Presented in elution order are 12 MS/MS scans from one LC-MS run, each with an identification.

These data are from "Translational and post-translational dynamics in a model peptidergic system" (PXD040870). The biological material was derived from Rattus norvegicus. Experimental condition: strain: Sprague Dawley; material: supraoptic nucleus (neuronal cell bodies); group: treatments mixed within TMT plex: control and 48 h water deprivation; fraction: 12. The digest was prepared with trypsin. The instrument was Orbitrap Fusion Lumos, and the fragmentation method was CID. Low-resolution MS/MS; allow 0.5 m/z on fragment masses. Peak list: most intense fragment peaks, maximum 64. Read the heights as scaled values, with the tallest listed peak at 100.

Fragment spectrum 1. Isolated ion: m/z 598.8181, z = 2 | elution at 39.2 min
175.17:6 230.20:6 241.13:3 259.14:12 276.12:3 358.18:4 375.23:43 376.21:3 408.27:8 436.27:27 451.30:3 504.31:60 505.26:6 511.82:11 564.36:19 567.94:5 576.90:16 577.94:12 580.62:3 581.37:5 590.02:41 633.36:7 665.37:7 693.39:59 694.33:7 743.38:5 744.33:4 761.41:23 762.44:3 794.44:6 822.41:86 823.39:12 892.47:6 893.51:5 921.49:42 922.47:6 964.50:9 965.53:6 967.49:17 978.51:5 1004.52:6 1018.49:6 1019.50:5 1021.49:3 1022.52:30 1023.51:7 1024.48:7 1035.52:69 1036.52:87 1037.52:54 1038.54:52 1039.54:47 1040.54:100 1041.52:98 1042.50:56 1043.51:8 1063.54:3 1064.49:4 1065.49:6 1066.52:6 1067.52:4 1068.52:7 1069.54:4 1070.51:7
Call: (tmtpro)-MQEEVTR
Reliability: 99%
Fragment matches: {"b4": 822.41, "y4": 504.31, "b3": 693.39, "y3": 375.23, "b5": 921.49, "prec-H2O++": 590.02, "b6": 1022.52, "b1": 436.27, "y6": 761.41, "b2": 564.36, "b4 isotope": 823.39, "y2-NH3": 259.14, "a1": 408.27, "a3": 665.37, "b6 isotope": 1023.51, "y5": 633.36, "b3 isotope": 694.33, "y4 isotope": 505.26, "b5 isotope": 922.47, "b6-H2O": 1004.52, "a4": 794.44, "y1": 175.17, "y6-H2O": 743.38, "y3-NH3": 358.18, "y6 isotope": 762.44, "y2": 276.12, "y3 isotope": 376.21}

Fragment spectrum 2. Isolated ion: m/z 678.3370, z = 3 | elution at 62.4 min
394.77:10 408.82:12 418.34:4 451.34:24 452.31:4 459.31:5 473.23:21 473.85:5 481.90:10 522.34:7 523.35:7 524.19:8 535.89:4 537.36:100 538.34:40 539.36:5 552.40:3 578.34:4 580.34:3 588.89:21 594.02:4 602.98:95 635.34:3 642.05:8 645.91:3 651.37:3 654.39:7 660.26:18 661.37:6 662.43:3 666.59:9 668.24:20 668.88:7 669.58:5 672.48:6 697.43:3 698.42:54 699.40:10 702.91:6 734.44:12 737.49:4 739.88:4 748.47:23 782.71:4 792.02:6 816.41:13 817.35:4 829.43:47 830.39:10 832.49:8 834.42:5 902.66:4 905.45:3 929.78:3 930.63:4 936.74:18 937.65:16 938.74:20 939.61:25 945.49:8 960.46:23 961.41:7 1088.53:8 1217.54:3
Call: (tmtpro)-LC(cam)THEQMMC(cam)SK(tmtpro)
Reliability: 99%
Fragment matches: {"b6++": 537.36, "b7++": 602.98, "y3": 698.42, "y4": 829.43, "y2": 538.34, "y1": 451.34, "b9++": 748.47, "y5": 960.46, "b5++": 473.23, "b8++": 668.24, "b4": 816.41, "b4++": 408.82, "y3 isotope": 699.40, "y4 isotope": 830.39, "b5": 945.49, "y6": 1088.53, "y5 isotope": 961.41, "b10++": 792.02, "y2 isotope": 539.36, "b1": 418.34, "b2": 578.34, "y1 isotope": 452.31, "b4 isotope": 817.35, "a3": 651.37, "y7": 1217.54}

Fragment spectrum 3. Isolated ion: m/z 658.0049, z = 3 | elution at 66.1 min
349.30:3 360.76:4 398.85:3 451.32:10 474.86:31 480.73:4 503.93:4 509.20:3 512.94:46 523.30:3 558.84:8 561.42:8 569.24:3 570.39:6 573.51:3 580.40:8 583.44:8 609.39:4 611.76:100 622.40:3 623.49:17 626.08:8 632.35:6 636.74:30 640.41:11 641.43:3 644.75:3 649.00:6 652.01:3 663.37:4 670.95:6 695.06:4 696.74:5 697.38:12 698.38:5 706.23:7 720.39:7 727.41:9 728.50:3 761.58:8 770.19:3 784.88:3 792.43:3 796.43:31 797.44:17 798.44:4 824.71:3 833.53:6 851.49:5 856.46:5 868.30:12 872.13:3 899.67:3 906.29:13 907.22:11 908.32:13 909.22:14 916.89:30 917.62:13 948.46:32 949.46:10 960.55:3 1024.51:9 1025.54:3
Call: (tmtpro)-YDHLDPAEM(ox)EK(tmtpro)
Reliability: 99%
Fragment matches: {"y6++": 512.94, "b5": 948.46, "b5++": 474.86, "b8++": 623.49, "b5 isotope": 949.46, "y1": 451.32, "y3": 727.41, "y6": 1024.51, "b2": 583.44, "y7-H2O++": 561.42, "b7++": 558.84, "y2": 580.40, "b3": 720.39, "b4": 833.53, "y7++": 570.39, "y4": 856.46, "y3 isotope": 728.50, "b6++": 523.30, "y6 isotope": 1025.54}

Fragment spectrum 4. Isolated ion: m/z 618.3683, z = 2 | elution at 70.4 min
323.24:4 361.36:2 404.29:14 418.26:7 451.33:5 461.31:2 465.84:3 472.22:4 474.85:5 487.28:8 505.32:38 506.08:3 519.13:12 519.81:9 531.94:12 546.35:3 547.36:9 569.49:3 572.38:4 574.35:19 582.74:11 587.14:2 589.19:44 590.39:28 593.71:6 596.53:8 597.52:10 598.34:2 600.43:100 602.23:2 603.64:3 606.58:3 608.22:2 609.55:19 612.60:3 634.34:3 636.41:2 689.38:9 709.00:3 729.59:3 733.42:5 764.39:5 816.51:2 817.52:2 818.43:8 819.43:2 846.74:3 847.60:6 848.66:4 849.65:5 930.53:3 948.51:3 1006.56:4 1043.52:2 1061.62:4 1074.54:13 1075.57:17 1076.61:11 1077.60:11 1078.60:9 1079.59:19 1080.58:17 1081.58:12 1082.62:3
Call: (tmtpro)-LESVNTLR
Reliability: 90%
Fragment matches: {"prec-H2O++": 609.55, "y6": 689.38, "b2": 547.36, "y7": 818.43, "b1": 418.26, "b5": 847.60, "b4": 733.42, "b7": 1061.62, "b5 isotope": 848.66, "b6": 948.51, "b3": 634.34, "b6-H2O": 930.53, "y7 isotope": 819.43, "b7-H2O": 1043.52, "y5": 602.23}

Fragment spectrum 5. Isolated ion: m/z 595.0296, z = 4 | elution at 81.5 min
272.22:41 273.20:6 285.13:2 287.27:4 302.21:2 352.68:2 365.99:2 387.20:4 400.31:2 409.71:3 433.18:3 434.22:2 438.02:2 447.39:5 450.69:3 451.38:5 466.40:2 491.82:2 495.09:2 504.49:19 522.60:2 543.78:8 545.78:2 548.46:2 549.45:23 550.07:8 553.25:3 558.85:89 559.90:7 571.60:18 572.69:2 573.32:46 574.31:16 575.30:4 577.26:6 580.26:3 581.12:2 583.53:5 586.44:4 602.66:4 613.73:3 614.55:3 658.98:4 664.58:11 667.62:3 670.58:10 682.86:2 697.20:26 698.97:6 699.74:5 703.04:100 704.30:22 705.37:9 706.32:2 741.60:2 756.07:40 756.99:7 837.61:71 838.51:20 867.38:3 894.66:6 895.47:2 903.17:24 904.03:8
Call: (tmtpro)-HC(cam)EVHQMIGNYMWDPR
Reliability: 99%
Fragment matches: {"b14+++": 703.04, "b11+++": 558.85, "b11++": 837.61, "y4": 573.32, "y2": 272.22, "b10++": 756.07, "b12++": 903.17, "y5": 704.30, "b10+++": 504.49, "b13+++": 664.58, "b8++": 670.58, "y5 isotope": 705.37, "y13-H2O+++": 543.78, "b9++": 698.97, "y3": 387.20, "y6": 867.38}

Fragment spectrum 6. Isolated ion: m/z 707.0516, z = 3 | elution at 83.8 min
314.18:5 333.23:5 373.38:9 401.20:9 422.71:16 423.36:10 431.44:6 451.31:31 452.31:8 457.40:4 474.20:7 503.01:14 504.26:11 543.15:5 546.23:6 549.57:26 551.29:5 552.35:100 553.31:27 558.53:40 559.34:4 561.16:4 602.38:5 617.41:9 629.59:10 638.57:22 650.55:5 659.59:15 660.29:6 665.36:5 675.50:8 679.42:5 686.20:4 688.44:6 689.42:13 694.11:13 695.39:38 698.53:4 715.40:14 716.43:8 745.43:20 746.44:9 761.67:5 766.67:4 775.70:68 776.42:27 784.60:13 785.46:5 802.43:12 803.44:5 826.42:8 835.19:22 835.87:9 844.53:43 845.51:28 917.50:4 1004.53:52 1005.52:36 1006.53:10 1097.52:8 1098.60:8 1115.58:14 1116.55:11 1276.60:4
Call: (tmtpro)-AGALQVC(cam)PTDSYTK(tmtpro)
Reliability: 99%
Fragment matches: {"y2": 552.35, "b12-H2O++": 775.70, "b7": 1004.53, "b6": 844.53, "y7++": 558.53, "b7 isotope": 1005.52, "y1": 451.31, "b6 isotope": 845.51, "y2 isotope": 553.31, "y8++": 638.57, "b13++ or y12-H2O++": 835.19, "b5": 745.43, "b6++": 422.71, "b10++": 659.59, "y7": 1115.58, "y3": 715.40, "b7++": 503.01, "b11-H2O++": 694.11, "b12++": 784.60, "y4": 802.43, "y7 isotope": 1116.55, "b3": 504.26, "b4": 617.41, "b5 isotope": 746.44, "b5++": 373.38, "y1 isotope": 452.31, "y3 isotope": 716.43, "y7-H2O": 1097.52, "y4 isotope": 803.44, "b8++": 551.29, "y5": 917.50}

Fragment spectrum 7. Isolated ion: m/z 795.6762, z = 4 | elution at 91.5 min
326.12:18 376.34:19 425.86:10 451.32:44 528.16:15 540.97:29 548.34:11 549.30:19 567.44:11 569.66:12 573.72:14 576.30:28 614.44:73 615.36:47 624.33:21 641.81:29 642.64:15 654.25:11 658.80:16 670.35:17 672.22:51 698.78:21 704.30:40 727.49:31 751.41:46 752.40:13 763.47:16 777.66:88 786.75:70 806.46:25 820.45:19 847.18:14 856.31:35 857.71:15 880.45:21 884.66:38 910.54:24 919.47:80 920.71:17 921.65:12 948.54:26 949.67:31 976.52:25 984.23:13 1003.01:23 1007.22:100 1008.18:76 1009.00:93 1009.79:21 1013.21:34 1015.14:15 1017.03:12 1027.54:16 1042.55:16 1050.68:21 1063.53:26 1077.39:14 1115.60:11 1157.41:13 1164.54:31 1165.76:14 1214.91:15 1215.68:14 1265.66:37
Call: (tmtpro)-K(tmtpro)LTEAMGGGWQQEQFEHYK(tmtpro)
Reliability: 99%
Fragment matches: {"y17+++": 777.66, "y2": 614.44, "y3": 751.41, "y1": 451.32, "b11++": 884.66, "b17+++": 856.31, "b13++": 1013.21, "y13++": 949.67, "b9++": 727.49, "b6++": 641.81, "b4++": 540.97, "b5++ or y10+++": 576.30, "b12++": 948.54, "y15++": 1050.68, "y4": 880.45, "y3++": 376.34, "b10++": 820.45, "b7++": 670.35, "y5": 1027.54, "y14++": 1015.14, "b14++": 1077.39, "y3 isotope": 752.40, "b2++": 425.86}

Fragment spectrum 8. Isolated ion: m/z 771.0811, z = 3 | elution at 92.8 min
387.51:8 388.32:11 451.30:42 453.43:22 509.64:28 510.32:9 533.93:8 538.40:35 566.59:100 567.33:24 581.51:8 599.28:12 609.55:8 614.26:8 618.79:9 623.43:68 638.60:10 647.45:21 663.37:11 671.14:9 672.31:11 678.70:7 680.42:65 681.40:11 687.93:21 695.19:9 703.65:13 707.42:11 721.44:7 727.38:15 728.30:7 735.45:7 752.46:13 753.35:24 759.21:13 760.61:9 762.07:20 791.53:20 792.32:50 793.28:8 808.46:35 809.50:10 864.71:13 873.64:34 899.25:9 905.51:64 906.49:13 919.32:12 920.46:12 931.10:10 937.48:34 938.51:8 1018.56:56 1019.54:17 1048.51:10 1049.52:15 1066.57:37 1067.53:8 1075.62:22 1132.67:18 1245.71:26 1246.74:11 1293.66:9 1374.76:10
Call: (tmtpro)-EGETAILGGIEEQNDK(tmtpro)
Reliability: 99%
Fragment matches: {"b9++ or y2": 566.59, "b10++": 623.43, "y3": 680.42, "b6": 905.51, "b7": 1018.56, "b5": 792.32, "y1": 451.30, "y6": 1066.57, "b8++": 538.40, "y4": 808.46, "b14++": 873.64, "y5": 937.48, "b10": 1245.71, "b8": 1075.62, "b11++": 687.93, "y9++": 647.45, "b9": 1132.67, "b7 isotope": 1019.54, "y6-NH3": 1049.52, "b12++": 752.46, "b14-H2O++": 864.71, "b6 isotope": 906.49, "b10 isotope": 1246.74, "y3-NH3": 663.37, "y3 isotope": 681.40, "b11": 1374.76, "y6-H2O": 1048.51, "y4 isotope": 809.50, "y8++": 618.79, "y11++": 760.61, "y9": 1293.66, "b5 isotope": 793.28, "y6 isotope": 1067.53, "y5 isotope": 938.51, "y6++": 533.93, "b4": 721.44, "b11-H2O++": 678.70}

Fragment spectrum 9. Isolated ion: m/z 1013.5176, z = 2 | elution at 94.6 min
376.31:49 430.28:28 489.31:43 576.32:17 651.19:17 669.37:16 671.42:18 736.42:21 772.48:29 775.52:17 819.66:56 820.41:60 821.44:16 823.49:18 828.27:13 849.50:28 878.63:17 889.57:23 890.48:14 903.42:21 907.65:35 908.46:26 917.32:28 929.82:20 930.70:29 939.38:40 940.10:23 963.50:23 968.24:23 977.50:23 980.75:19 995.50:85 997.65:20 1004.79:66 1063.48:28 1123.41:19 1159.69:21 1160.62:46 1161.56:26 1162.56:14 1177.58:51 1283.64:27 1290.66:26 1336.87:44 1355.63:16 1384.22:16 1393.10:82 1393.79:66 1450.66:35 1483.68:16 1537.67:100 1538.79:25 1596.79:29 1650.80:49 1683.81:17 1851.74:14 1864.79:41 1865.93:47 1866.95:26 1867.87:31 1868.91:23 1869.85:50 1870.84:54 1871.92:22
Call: (tmtpro)-AISC(cam)LNC(cam)MTQLSPAR
Reliability: 99%
Fragment matches: {"y13": 1537.67, "prec-H2O++": 1004.79, "y10": 1177.58, "y14": 1650.80, "b1": 376.31, "b2": 489.31, "y12": 1450.66, "b11": 1596.79, "y7": 772.48, "b5": 849.50, "y4": 430.28, "y9": 1063.48, "y11": 1290.66, "y13 isotope": 1538.79, "b6": 963.50, "y8": 903.42, "b4": 736.42, "y6": 671.42, "b12": 1683.81, "b3": 576.32, "b9": 1355.63, "b10": 1483.68}

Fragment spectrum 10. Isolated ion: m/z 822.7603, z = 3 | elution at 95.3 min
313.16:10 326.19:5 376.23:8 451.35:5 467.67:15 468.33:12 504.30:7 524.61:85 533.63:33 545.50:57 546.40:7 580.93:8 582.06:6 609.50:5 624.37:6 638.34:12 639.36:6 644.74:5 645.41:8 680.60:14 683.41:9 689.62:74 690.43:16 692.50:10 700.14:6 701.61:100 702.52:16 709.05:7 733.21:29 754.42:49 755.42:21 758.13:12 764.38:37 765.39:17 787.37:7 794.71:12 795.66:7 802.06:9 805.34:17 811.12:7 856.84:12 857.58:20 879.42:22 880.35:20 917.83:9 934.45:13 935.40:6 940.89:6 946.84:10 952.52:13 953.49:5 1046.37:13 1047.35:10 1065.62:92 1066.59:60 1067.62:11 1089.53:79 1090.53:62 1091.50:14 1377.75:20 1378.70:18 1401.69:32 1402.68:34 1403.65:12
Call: (tmtpro)-YSQAPTLPSGAPLDPYGAGSGR
Reliability: 99%
Fragment matches: {"y15++": 701.61, "b7": 1065.62, "y11": 1089.53, "b11++": 689.62, "y11 isotope": 1090.53, "b7 isotope": 1066.59, "y11++": 545.50, "b4": 754.42, "y8": 764.38, "y15 isotope": 1402.68, "y15": 1401.69, "y9": 879.42, "b4 isotope": 755.42, "b11": 1377.75, "b11 isotope": 1378.70, "y8 isotope": 765.39, "b11-H2O++": 680.60, "b6-H2O": 934.45, "b18++": 1046.37, "b6": 952.52, "b13++": 794.71, "b1": 468.33, "y16++": 758.13, "y18++": 856.84, "y15-H2O++": 692.50, "b3": 683.41, "y12++": 580.93, "y4": 376.23, "y6": 504.30, "b6 isotope": 953.49, "y13++": 609.50}

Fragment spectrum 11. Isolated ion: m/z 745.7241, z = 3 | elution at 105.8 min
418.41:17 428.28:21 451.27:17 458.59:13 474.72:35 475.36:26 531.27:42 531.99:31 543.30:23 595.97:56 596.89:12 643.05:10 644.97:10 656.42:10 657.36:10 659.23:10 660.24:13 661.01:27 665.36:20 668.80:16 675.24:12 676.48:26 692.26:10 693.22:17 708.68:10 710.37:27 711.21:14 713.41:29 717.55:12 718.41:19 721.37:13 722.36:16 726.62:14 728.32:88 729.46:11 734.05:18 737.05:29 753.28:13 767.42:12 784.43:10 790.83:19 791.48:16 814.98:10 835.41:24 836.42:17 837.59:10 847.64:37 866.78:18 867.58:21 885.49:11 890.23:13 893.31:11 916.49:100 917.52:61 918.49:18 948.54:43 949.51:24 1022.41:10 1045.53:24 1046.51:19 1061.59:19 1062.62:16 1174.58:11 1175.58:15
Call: (tmtpro)-QC(cam)ELLLEEPDLDSTIR
Reliability: 90%
Fragment matches: {"y8": 916.49, "y8 isotope": 917.52, "b7++": 595.97, "b5": 948.54, "b6++": 531.27, "b5 isotope": 949.51, "y9": 1045.53, "b4": 835.41, "b6": 1061.59, "y9 isotope": 1046.51, "b6 isotope": 1062.62, "b3": 722.36, "y10": 1174.58}

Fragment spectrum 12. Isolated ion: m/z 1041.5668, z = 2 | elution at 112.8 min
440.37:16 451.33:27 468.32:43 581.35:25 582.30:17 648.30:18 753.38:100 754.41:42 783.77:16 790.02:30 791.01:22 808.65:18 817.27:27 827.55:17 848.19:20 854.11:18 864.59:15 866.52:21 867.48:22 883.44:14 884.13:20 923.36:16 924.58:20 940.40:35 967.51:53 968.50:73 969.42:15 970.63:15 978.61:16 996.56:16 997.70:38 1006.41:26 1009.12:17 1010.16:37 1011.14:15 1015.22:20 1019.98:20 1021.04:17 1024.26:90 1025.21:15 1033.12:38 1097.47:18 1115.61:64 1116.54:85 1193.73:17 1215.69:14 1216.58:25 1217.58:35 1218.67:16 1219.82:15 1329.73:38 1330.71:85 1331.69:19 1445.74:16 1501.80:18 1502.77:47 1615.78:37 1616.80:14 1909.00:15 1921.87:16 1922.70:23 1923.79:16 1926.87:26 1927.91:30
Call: (tmtpro)-YLGDLTPLQESC(cam)LIR
Reliability: 90%
Fragment matches: {"b4": 753.38, "y9": 1115.61, "b6": 967.51, "b1": 468.32, "b4 isotope": 754.41, "y11": 1329.73, "b2": 581.35, "y10": 1216.58, "b5": 866.52, "y13": 1501.80, "y5": 648.30, "a1": 440.37}